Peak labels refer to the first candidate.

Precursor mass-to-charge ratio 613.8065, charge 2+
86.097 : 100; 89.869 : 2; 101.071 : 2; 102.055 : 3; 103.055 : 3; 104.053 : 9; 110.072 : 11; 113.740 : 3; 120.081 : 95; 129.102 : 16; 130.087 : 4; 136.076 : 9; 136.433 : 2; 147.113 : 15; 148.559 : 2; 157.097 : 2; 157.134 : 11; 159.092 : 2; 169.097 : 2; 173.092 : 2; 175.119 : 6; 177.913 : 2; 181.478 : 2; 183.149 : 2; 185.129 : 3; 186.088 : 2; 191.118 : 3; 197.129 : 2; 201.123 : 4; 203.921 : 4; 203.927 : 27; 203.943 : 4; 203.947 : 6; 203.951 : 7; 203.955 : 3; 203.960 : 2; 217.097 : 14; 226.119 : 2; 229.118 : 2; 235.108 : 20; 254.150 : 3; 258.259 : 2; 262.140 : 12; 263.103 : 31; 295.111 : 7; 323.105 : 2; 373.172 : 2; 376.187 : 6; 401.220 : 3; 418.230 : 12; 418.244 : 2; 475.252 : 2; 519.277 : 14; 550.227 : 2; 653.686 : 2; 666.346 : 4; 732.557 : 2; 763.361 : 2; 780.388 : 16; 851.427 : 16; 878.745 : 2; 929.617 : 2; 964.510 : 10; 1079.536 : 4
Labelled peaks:
147.113,y1
262.140,y2
418.230,y4
519.277,y5
666.346,y6
780.388,y7
851.427,y8
964.510,y9
1079.536,y10
263.103,b2
376.187,b3
129.102,y1-H2O
130.087,y1-NH3
763.361,y7-NH3
235.108,a2
157.097,internal GV
157.134,internal LA-CO
185.129,internal LA
186.088,internal AN
201.123,internal DL-CO
229.118,internal DL
373.172,internal TGVD
86.097,imm(L/I)
120.081,imm(F)
Top candidate: FDLANFTGVDK (prob. 0.99)
Mods: none
Elemental formula: C56H83N13O18
Calculated monoisotopic mass: 1225.5979 Da
Error: +0.4 ppm
Cleavages seen: 9 of 10
Order not shown by the fragments: G8-V9

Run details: Enzymatic digestion was performed using trypsin. The instrument in this experiment was Q Exactive.